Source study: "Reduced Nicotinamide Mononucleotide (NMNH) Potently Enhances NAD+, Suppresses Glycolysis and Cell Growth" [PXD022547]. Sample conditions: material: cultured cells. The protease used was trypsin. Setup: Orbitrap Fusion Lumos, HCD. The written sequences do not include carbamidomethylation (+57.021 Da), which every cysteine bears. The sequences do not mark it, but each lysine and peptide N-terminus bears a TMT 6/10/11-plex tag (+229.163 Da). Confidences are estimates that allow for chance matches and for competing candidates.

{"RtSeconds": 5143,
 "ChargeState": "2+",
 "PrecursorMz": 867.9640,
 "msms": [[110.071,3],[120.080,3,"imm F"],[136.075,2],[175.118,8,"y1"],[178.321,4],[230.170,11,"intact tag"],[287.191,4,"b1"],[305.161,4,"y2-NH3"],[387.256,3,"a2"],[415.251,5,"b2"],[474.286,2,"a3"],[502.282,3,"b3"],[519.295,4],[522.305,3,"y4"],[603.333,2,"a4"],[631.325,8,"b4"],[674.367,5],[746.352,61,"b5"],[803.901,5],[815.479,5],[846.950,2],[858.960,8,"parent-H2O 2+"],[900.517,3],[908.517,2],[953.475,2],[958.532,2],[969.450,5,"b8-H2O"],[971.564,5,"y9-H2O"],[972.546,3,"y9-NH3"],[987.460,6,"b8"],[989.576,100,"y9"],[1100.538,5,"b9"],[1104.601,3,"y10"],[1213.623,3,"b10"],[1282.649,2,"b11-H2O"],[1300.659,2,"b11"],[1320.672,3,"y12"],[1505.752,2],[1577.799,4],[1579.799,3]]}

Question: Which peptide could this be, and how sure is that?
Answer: GQSEDPGSLLSLFR, probability 0.99

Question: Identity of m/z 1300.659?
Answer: m/z 1300.659 is b11: the first 11 residues (GQSEDPGSLLS), charge 1+.

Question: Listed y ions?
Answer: y1, y4, y9, y10 and y12.